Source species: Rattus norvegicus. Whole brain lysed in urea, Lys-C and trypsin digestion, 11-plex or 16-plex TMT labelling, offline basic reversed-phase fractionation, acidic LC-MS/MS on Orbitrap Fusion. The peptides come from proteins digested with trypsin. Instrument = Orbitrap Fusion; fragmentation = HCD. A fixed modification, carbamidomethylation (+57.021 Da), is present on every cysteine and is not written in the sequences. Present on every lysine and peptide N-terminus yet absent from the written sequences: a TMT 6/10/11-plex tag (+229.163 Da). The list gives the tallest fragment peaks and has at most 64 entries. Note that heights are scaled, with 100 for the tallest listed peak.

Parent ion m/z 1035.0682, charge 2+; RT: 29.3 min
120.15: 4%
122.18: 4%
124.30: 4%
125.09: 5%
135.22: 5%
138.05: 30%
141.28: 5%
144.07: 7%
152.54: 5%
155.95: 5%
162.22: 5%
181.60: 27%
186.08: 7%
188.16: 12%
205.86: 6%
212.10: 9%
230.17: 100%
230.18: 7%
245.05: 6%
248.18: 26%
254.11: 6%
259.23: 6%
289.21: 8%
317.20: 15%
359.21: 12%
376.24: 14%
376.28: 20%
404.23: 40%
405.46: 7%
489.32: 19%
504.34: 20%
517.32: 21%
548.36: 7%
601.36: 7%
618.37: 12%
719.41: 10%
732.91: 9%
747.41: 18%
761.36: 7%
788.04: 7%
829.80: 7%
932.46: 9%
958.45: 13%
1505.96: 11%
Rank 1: SSITEPEGPGGPNIQK
How sure: 90%
Competing matches: none
Molecular formula: C84[13C]8H151N21[15N]2O30
Theoretical neutral mass: 2068.1206 Da
Mass error: +0.6 ppm
Cleavages seen: 7 of 15
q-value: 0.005
From protein: Protein phosphatase 1, regulatory subunit 13B (Ppp1r13b, A0ABK0LM46)
Species: Rattus norvegicus
Precursor neutral mass: 2068.122 Da
Stretches of unproven order: P6-I14
Peak assignments:
120.15: 4% [none]
122.18: 4% [none]
124.30: 4% [none]
125.09: 5% [none]
135.22: 5% [none]
138.05: 30% [none]
141.28: 5% [none]
144.07: 7% [none]
152.54: 5% [none]
155.95: 5% [none]
162.22: 5% [none]
181.60: 27% [none]
186.08: 7% [none]
188.16: 12% [none]
205.86: 6% [none]
212.10: 9% [int GPG]
230.17: 100% [intact tag]
230.18: 7% [none]
245.05: 6% [none]
248.18: 26% [none]
254.11: 6% [none]
259.23: 6% [none]
289.21: 8% [a1]
317.20: 15% [b1]
359.21: 12% [none]
376.24: 14% [a2]
376.28: 20% [y1]
404.23: 40% [b2]
405.46: 7% [none]
489.32: 19% [a3]
504.34: 20% [y2]
517.32: 21% [b3]
548.36: 7% [none]
601.36: 7% [none]
618.37: 12% [b4]
719.41: 10% [a5]
732.91: 9% [none]
747.41: 18% [b5]
761.36: 7% [none]
788.04: 7% [none]
829.80: 7% [none]
932.46: 9% [none]
958.45: 13% [none]
1505.96: 11% [none]